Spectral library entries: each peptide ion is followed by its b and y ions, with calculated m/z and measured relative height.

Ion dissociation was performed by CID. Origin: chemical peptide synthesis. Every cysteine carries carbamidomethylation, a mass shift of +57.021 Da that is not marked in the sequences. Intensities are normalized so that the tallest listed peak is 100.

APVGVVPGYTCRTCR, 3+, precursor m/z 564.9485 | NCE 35
169.097 2 b2
268.166 3 b3
325.187 3 b4
424.255 6 b5
508.724 4 y7++
523.324 7 b6
537.234 2 y8++
585.761 43 y9++
635.295 35 y10++
684.829 10 y11++
713.340 100 y12++
762.874 64 y13++
811.401 3 y14++

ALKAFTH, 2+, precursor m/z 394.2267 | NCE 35
156.077 35 y1
185.128 16 b2
257.124 11 y2
266.168 2 b5++
302.166 100 y5++
313.223 8 b3
316.692 3 b6++
358.708 25 y6++
384.261 13 b4
404.193 16 y3
475.230 75 y4
531.329 6 b5
603.325 81 y5
632.377 25 b6
716.409 1 y6

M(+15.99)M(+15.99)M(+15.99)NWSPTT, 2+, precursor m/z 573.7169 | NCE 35
221.113 9 y2
318.166 42 y3
405.198 60 y4
442.113 4 b3
556.156 100 b4
742.236 60 b5
829.268 60 b6
926.320 9 b7
999.391 4 y8
1027.368 11 b8

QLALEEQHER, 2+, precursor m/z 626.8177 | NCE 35
242.150 22 b2
304.162 34 y2
313.187 25 b3
414.186 6 y6++
426.271 12 b4
441.220 41 y3
470.728 19 y7++
475.241 3 b8++
506.246 84 y8++
539.762 16 b9++
555.314 50 b5
562.788 47 y9++
569.279 75 y4
684.356 6 b6
698.322 88 y5
812.415 9 b7
827.364 94 y6
940.448 69 y7
949.474 12 b8
1011.485 100 y8
1078.516 22 b9
1124.569 9 y9

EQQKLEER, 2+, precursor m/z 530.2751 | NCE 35
175.119 100 y1
257.635 11 b4++
258.108 17 b2
304.162 61 y2
378.698 83 b6++
386.167 11 b3
433.204 39 y3
465.754 22 y7++
514.262 39 b4
546.288 89 y4
627.346 17 b5
674.383 28 y5
756.389 33 b6
885.431 39 b7
930.500 11 y7

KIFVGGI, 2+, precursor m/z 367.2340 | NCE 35
132.102 21 y1
189.123 19 y2
242.186 35 b2
246.145 59 y3
301.687 5 b6++
345.213 70 y4
389.255 74 b3
488.323 100 b4
492.282 67 y5
545.345 35 b5
602.366 82 b6
605.366 2 y6

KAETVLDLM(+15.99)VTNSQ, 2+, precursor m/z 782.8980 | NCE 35
234.108 5 y2
329.182 3 b3
348.151 8 y3
379.208 2 b7++
430.230 5 b4
435.750 2 b8++
449.199 25 y4
509.268 2 b9++
529.298 35 b5
548.267 25 y5
558.802 5 b10++
609.326 5 b11++
642.382 75 b6
666.347 9 b12++
695.303 51 y6
709.863 100 b13++
757.409 39 b7
808.387 27 y7
870.493 50 b8
923.414 34 y8
1017.529 48 b9
1036.498 68 y9
1116.597 82 b10
1135.566 10 y10
1217.645 35 b11
1236.614 9 y11
1331.688 29 b12
1365.657 1 y12
1418.720 24 b13

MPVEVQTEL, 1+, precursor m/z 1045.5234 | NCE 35
328.169 6 b3
362.192 2 y3
457.212 26 b4
490.251 9 y4
556.280 52 b5
589.319 6 y5
684.339 54 b6
718.362 7 y6
785.386 33 b7
914.429 100 b8

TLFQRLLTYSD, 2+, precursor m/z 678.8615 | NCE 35
215.139 2 b2
221.077 10 y2
362.207 2 b3
384.140 14 y3
485.188 31 y4
487.295 3 b8++
490.266 2 b4
498.261 1 y8++
568.827 19 b9++
571.796 13 y9++
598.272 18 y5
612.343 34 b10++
646.367 7 b5
711.356 4 y6
759.451 13 b6
867.457 6 y7
872.535 100 b7
973.583 43 b8
995.516 6 y8
1136.646 28 b9
1142.584 10 y9

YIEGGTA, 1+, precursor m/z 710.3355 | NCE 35
277.155 18 b2
406.197 35 b3
434.188 57 y5
463.219 16 b4
520.240 32 b5
547.272 3 y6
621.288 100 b6